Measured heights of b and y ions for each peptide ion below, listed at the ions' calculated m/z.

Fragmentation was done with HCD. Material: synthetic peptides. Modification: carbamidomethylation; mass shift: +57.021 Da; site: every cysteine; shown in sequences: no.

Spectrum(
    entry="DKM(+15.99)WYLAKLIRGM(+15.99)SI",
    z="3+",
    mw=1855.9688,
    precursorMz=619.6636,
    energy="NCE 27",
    mz_values=np.array([132.102, 219.134, 244.129, 391.165, 403.234, 423.191, 427.199, 462.718, 467.281, 502.800, 526.765, 559.342, 577.244, 579.292, 583.307, 639.849, 640.873, 692.376, 717.900, 733.913, 740.307, 805.460, 807.431, 819.928, 853.391, 863.444, 924.428, 933.555, 1004.592, 1052.523]),
    intensity_values=np.array([9.42, 10.39, 37.77, 8.83, 8.59, 2.45, 5.77, 3.05, 22.86, 15.54, 3.62, 9.46, 6.02, 17.49, 21.03, 5.14, 15.09, 40.31, 10.71, 50.68, 13.73, 46.61, 100.00, 8.39, 8.39, 10.88, 16.98, 15.72, 8.60, 3.45]),
    label=["y1", "y2", "b2", "b3", "y7^2+", "y4", "b6^2+", "b7^2+", "y8^2+", "y9^2+", "b8^2+", "y10^2+", "b4", "y5", "b9^2+", "b10^2+", "y11^2+", "y6", "b11^2+", "y12^2+", "b5", "y7", "y13^2+", "b13^2+", "b6", "b14^2+", "b7", "y8", "y9", "b8"]
)

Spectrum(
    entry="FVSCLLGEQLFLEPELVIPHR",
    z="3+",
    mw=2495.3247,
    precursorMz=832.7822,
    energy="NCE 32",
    mz_values=np.array([175.119, 247.144, 312.178, 334.176, 409.231, 480.785, 494.207, 522.315, 607.291, 621.383, 720.375, 734.467, 777.396, 863.510, 906.439, 960.562, 1034.498, 1089.605, 1147.582, 1202.689, 1294.650, 1349.758, 1462.842]),
    intensity_values=np.array([9.72, 12.26, 2.07, 3.17, 52.20, 18.20, 2.73, 18.23, 5.89, 15.42, 7.13, 18.27, 2.82, 7.05, 5.19, 100.00, 11.74, 26.54, 10.69, 15.78, 4.14, 13.92, 3.88]),
    label=["y1", "b2", "y2", "b3", "y3", "y8^2+", "b4", "y4", "b5", "y5", "b6", "y6", "b7", "y7", "b8", "y8", "b9", "y9", "b10", "y10", "b11", "y11", "y12"]
)

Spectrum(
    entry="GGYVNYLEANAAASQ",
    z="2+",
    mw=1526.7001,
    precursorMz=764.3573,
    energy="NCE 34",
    mz_values=np.array([115.050, 147.076, 234.108, 278.114, 305.146, 376.183, 377.182, 447.220, 491.225, 561.263, 632.300, 654.288, 767.372, 896.415, 967.452, 1081.495, 1152.532, 1223.569]),
    intensity_values=np.array([0.60, 93.51, 100.00, 48.36, 14.62, 5.12, 20.43, 4.55, 3.92, 1.65, 2.53, 10.36, 3.52, 2.39, 4.37, 2.92, 4.32, 1.45]),
    label=["b2", "y1", "y2", "b3", "y3", "y4", "b4", "y5", "b5", "y6", "y7", "b6", "b7", "b8", "b9", "b10", "b11", "b12"]
)

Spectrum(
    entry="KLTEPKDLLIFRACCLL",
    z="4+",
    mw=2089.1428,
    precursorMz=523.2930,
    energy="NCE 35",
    mz_values=np.array([132.102, 242.186, 245.186, 343.234, 349.216, 405.217, 406.729, 463.271, 472.277, 485.629, 509.308, 519.813, 562.652, 569.329, 576.355, 615.995, 697.424, 727.940, 761.418, 763.459, 812.451, 843.474, 923.489, 924.989, 925.535, 1038.619]),
    intensity_values=np.array([100.00, 14.89, 13.99, 6.54, 1.42, 1.99, 19.84, 41.41, 36.94, 7.50, 6.06, 41.38, 43.04, 10.25, 19.80, 4.38, 13.62, 4.29, 3.51, 4.09, 10.02, 22.27, 23.14, 3.90, 8.28, 9.21]),
    label=["y1", "b2", "y2", "b3", "b6^2+", "y3", "b7^2+", "b8^2+", "b4", "b12^3+", "b13^3+", "b9^2+", "b14^3+", "b5", "b10^2+", "b15^3+", "b6", "b12^2+", "y12^2+", "b13^2+", "b7", "b14^2+", "b15^2+", "y15^2+", "b8", "b9"]
)

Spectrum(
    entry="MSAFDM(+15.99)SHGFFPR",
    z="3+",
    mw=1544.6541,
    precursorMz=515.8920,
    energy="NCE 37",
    mz_values=np.array([175.119, 219.080, 272.172, 290.117, 380.698, 419.240, 424.214, 497.732, 555.245, 566.309, 623.330, 628.779, 664.298, 707.814, 760.389, 847.421, 1109.483]),
    intensity_values=np.array([20.20, 12.37, 34.30, 3.38, 37.38, 22.44, 10.04, 8.15, 19.41, 17.24, 100.00, 17.96, 6.45, 7.04, 50.73, 49.00, 9.58]),
    label=["y1", "b2", "y2", "b3", "y6^2+", "y3", "y7^2+", "y8^2+", "y9^2+", "y4", "y5", "y10^2+", "y11^2+", "y12^2+", "y6", "y7", "y9"]
)